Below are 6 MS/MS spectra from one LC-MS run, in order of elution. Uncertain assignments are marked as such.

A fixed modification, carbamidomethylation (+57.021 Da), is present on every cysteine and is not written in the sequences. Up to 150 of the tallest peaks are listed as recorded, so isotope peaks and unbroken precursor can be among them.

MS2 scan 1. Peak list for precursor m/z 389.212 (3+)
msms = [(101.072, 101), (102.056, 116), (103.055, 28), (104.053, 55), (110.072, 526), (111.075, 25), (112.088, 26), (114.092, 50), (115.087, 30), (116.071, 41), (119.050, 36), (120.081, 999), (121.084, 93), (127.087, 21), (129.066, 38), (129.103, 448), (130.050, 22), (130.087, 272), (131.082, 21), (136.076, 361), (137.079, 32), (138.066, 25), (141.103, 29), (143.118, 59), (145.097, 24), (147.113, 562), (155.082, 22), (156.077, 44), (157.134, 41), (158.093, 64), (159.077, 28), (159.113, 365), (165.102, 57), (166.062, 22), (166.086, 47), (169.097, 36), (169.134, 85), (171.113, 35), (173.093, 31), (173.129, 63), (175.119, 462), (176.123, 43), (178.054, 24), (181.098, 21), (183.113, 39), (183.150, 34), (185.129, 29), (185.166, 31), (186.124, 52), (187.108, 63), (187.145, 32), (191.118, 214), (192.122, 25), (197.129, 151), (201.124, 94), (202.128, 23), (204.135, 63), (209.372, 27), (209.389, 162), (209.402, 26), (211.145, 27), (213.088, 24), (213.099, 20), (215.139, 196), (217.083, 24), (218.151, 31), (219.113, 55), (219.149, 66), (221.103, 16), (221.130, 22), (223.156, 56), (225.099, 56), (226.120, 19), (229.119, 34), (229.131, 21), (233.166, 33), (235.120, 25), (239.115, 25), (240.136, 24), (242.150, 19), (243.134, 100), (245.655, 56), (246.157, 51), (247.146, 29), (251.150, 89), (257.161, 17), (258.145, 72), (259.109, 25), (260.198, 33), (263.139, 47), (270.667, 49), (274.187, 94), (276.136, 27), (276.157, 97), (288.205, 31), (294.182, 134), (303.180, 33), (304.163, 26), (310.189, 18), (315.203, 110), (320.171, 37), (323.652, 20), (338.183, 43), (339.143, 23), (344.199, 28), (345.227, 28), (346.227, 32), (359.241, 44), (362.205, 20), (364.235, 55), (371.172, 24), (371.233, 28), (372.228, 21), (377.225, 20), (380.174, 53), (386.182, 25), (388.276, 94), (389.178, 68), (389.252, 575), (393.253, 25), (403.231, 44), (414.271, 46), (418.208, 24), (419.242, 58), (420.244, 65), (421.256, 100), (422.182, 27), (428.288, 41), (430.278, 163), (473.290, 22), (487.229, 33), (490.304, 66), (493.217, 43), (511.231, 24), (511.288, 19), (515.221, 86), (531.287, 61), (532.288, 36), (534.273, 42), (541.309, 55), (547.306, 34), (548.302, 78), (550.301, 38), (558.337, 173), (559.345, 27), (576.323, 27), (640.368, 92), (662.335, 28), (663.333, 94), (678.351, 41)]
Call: unidentified
Observed mass: 1164.614 Da

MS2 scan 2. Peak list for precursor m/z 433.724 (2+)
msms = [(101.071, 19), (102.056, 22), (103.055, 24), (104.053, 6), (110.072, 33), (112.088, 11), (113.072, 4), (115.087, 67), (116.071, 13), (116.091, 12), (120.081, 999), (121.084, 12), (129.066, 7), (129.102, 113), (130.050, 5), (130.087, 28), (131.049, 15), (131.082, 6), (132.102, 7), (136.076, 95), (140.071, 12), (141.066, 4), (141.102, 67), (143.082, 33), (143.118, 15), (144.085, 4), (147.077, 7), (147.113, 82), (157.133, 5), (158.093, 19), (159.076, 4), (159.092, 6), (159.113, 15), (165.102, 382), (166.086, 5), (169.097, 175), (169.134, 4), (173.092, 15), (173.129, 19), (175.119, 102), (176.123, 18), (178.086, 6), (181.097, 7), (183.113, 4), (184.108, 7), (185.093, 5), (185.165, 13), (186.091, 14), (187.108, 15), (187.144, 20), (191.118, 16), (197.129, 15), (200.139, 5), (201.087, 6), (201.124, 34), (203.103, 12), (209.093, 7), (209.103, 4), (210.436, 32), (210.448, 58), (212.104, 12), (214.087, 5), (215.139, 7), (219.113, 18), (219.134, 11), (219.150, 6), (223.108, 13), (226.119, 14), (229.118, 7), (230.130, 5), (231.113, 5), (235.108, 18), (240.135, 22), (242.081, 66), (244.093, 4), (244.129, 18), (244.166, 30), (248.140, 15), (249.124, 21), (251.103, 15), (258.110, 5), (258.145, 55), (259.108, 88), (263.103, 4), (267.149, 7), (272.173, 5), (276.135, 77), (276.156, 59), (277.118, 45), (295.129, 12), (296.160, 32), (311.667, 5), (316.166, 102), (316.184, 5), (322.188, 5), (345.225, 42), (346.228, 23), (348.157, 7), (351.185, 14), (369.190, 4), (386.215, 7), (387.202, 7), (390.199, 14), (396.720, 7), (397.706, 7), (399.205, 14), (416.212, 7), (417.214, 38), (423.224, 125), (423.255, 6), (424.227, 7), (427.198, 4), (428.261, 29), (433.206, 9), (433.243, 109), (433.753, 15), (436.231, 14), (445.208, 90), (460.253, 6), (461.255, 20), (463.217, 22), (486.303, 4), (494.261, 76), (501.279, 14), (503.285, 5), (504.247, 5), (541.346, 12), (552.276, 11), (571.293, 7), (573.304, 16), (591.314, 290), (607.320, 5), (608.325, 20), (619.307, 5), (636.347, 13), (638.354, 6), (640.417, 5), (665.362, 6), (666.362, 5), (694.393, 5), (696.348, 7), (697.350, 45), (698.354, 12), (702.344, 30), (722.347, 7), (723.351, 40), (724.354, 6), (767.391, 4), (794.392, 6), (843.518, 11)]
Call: FQPAFEK [probable]
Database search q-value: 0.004 | Observed mass: 865.433 Da
Explained peaks: 101.07 is imm(Q), 102.06 is imm(E), 120.08 is imm(F), 121.08 is imm(F) isotope, 129.10 is y1-18, 130.09 is y1-17, 141.10 is PA-28 internal, 147.11 is y1, 169.10 is PA internal, 191.12 is AF-28 internal, 219.11 is AF internal, 226.12 is QP internal, 248.14 is a2, 249.12 is FE-28 internal, 258.15 is y2-18, 259.11 is b2-17, 276.14 is b2, 276.16 is y2, 277.12 is FE internal, 296.16 is y5^2, 316.17 is PAF internal, 348.16 is AFE internal, 351.19 is y6-18^2, 423.22 is y3, 424.23 is y3 isotope, 427.20 is b4-17, 445.21 is PAFE internal, 494.26 is y4, 573.30 is y5-18, 591.31 is y5, 702.34 is y6-17

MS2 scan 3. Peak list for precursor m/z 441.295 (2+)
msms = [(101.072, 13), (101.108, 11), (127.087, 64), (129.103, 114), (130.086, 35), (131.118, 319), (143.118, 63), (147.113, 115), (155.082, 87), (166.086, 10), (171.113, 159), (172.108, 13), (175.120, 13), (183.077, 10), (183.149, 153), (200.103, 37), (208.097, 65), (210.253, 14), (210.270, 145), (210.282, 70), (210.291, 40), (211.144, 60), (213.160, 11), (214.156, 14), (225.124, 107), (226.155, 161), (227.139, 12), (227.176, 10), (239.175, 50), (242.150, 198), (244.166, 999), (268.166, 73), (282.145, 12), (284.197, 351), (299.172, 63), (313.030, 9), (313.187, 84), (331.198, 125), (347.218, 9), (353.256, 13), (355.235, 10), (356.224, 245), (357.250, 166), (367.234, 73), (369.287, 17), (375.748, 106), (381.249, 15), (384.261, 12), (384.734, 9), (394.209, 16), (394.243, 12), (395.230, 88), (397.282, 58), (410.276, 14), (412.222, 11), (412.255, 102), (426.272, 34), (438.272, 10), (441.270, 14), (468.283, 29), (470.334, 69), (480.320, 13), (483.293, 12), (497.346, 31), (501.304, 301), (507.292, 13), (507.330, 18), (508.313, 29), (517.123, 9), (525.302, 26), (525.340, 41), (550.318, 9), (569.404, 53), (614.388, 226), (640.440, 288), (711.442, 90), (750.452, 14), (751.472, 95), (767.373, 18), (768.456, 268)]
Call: GLQLLLPK [uncertain]; alternatively GLQLLPLK [outside chance]
These differ by one swap of neighbours.
Observed mass: 880.575 Da
Explained peaks (first sequence): 101.07 is imm(Q), 101.11 is imm(K), 129.10 is y1-18, 130.09 is y1-17, 143.12 is a2, 147.11 is y1, 171.11 is b2, 226.16 is y2-18, 227.14 is y2-17, 244.17 is y2, 282.15 is b3-17, 299.17 is b3, 355.24 is LQL internal, 357.25 is y3, 384.26 is a4, 394.24 is b4-18, 395.23 is b4-17, 412.26 is b4, 470.33 is y4, 497.35 is a5, 507.33 is b5-18, 508.31 is b5-17, 525.34 is b5

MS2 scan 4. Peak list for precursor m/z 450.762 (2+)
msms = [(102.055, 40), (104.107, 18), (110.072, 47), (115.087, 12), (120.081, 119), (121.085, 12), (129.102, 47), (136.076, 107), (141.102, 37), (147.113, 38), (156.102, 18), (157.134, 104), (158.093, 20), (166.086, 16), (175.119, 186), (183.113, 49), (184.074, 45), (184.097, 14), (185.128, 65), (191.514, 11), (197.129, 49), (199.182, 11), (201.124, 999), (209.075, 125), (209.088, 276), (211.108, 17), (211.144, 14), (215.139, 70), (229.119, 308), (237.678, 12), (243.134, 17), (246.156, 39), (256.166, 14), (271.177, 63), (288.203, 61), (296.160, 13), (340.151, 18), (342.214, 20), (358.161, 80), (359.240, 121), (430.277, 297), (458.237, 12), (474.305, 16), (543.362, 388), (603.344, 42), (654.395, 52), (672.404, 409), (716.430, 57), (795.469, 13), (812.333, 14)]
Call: DLELAALR [secure]
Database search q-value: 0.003 | Observed mass: 899.509 Da
Explained peaks: 102.06 is imm(E), 157.13 is LA-28 internal, 158.09 is y1-17, 175.12 is y1, 185.13 is LA internal, 201.12 is a2, 211.11 is b2-18, 215.14 is LE-28 internal, 229.12 is b2, 243.13 is LE internal, 256.17 is LAA internal, 271.18 is y2-17, 288.20 is y2, 340.15 is b3-18, 342.21 is y3-17, 358.16 is b3, 359.24 is y3, 430.28 is y4, 543.36 is y5, 654.40 is y6-18, 672.40 is y6

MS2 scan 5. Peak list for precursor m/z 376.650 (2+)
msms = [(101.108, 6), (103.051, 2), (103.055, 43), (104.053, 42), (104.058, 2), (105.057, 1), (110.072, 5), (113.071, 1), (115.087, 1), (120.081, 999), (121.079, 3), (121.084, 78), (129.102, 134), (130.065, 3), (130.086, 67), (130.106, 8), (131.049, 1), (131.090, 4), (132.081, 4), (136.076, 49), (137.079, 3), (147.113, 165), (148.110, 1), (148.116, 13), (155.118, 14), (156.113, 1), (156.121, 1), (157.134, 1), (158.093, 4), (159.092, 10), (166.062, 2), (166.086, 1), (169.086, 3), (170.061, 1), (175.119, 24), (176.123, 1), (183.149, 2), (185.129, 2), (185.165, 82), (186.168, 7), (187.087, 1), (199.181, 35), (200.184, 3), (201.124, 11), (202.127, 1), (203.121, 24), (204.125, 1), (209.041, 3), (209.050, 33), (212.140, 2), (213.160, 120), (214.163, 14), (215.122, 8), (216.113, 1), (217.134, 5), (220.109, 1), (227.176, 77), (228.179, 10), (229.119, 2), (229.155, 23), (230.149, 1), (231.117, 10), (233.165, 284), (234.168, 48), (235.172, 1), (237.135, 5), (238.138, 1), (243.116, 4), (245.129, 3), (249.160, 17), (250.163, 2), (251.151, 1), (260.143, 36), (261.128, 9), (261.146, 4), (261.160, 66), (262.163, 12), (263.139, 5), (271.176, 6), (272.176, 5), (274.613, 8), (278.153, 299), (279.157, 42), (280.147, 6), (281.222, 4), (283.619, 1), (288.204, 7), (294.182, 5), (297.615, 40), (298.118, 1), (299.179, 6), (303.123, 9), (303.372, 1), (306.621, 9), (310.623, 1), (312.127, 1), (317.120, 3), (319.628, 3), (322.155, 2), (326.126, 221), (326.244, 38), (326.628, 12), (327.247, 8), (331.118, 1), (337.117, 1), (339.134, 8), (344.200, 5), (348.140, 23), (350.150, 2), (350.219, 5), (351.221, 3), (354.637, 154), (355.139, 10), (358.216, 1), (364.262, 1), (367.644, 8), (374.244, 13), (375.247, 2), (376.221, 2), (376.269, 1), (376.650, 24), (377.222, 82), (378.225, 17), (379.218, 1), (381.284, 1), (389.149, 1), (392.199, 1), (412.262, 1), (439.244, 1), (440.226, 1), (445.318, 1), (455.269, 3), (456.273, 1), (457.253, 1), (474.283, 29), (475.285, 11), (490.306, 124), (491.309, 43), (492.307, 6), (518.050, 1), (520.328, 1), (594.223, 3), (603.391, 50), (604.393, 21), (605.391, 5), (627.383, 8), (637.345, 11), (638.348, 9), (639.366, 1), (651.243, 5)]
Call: unassigned
Observed mass: 751.285 Da

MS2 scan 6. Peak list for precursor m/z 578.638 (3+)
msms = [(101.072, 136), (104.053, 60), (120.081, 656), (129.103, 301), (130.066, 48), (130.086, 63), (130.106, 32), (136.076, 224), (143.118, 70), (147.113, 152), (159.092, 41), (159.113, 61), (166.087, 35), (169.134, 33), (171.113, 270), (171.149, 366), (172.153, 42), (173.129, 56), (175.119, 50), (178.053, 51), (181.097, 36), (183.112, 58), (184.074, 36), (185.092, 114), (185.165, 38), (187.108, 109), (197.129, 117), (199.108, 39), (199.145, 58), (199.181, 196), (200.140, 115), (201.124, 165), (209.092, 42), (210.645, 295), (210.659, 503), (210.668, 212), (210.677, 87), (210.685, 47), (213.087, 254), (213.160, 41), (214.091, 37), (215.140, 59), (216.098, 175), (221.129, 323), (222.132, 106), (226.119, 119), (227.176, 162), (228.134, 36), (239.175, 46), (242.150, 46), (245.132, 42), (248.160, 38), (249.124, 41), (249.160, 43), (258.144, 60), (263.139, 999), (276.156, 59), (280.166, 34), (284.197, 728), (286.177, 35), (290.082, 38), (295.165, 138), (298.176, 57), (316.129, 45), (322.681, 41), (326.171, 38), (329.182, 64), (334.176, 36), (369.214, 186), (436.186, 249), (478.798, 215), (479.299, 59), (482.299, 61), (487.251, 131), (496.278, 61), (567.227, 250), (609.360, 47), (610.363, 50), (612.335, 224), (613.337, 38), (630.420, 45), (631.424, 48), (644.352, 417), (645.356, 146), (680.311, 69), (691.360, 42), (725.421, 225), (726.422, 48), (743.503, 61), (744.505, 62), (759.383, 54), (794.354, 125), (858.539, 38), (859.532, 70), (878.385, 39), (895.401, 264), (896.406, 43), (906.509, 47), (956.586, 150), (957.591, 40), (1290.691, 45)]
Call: unknown
Observed mass: 1732.892 Da

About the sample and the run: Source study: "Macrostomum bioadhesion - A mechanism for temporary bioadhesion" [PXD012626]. The sample was sourced from Macrostomum lignano. Sample conditions: strain: DV1; material: tail tissue; extract: deglycosylated. Protein digestion was performed with trypsin. Spectra were recorded on Q Exactive using HCD fragmentation.